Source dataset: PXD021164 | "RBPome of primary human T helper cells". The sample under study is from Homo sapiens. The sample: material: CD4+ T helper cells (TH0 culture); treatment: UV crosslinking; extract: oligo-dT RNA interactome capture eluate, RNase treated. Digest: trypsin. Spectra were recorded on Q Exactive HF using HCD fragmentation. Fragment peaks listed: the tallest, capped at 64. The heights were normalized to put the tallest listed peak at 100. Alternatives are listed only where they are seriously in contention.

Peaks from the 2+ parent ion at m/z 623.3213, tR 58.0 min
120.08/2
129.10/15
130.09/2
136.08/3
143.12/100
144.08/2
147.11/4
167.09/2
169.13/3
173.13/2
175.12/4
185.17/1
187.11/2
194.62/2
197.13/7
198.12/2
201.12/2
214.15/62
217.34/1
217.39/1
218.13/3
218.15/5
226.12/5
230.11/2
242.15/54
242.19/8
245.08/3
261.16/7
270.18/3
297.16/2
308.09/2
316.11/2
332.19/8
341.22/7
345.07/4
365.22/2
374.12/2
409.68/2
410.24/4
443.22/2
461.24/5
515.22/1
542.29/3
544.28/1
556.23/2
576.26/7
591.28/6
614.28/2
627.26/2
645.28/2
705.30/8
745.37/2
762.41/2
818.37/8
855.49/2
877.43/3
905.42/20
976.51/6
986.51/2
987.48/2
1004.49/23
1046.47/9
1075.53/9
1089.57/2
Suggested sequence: [Carbamidomethyl]-IAVSIEDEANK
Confidence: 0.85
Molecular formula: C52H88N14O21; Precursor mass error: +2.6 ppm; Backbone bonds with an ion: 9 of 10; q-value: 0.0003; From protein: Constitutive coactivator of PPAR-gamma-like protein 1 (FAM120A, Q9NZB2); Protein positions: 583-593; Neutral mass: 1244.628 Da; Stretches of unproven order: S4-I5
Ions assigned: y1 = 147.11 | y2 = 261.16 | y3 = 332.19 | y4 = 461.24 | y5 = 576.26 | y6 = 705.30 | y8 = 905.42 | y9 = 1004.49 | y10 = 1075.53 | b2 = 242.15 | b3 = 341.22 | y1-H2O = 129.10 | y1-NH3 = 130.09 | y4-H2O = 443.22 | b4-H2O = 410.24 | a1 = 143.12 | a2 = 214.15 | int. SI-CO = 173.13 | int. VS = 187.11 | int. SI = 201.12 | int. ED = 245.08 | int. DEA = 316.11 | int. EDE = 374.12